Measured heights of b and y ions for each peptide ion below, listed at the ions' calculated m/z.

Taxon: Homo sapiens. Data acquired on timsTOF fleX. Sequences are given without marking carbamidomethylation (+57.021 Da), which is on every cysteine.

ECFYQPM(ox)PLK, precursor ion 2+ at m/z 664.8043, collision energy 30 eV
357.2496 100 y3
437.1489 41 b3
600.2123 22 b4
601.3378 59 y5
728.2708 9 b5
729.3964 26 y6
892.4597 74 y7
972.3590 19 b7
1039.5281 51 y8

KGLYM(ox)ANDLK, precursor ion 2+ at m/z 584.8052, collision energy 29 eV
260.1969 72 y2
560.3038 33 y5
609.3065 100 b5
707.3392 73 y6
794.3865 13 b7
870.4026 37 y7
909.4135 72 b8
983.4866 91 y8
1022.4976 58 b9
1040.5081 42 y9

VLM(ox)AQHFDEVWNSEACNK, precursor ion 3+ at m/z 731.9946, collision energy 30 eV
492.2235 75 y4
504.7138 76 y8^2
544.2475 89 b9^2
593.7817 49 b10^2
621.2661 60 y5
686.8214 52 b11^2
696.3497 39 b6
708.2981 42 y6
743.8428 100 b12^2
749.8170 67 y12^2
787.3588 39 b13^2
818.3464 96 y13^2
822.3411 54 y7
917.8943 56 y15^2
958.4451 34 b8
991.4120 71 y16^2
1008.4203 50 y8
1047.9540 43 y17^2
1087.4877 78 b9
1186.5562 50 b10
1351.5583 8 y11

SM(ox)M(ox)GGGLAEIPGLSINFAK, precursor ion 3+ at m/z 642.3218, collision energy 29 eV
473.7715 81 y9^2
553.1745 49 b6
666.2585 31 b7
679.3774 100 y6
737.2957 60 b8
792.4614 44 y7
849.4828 38 y8
866.3383 49 b9
946.5356 75 y9
979.4223 53 b10

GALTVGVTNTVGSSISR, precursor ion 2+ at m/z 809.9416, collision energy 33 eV
343.1976 23 b4
442.2660 68 b5
462.2671 35 y4
499.2875 9 b6
549.2991 56 y5
598.3559 57 b7
606.3206 45 y6
699.4036 100 b8
705.3890 46 y7
806.4366 48 y8
914.4942 48 b10
920.4796 48 y9
1013.5626 62 b11
1021.5273 78 y10
1070.5841 64 b12
1120.5957 45 y11
1177.6172 42 y12
1276.6855 34 y13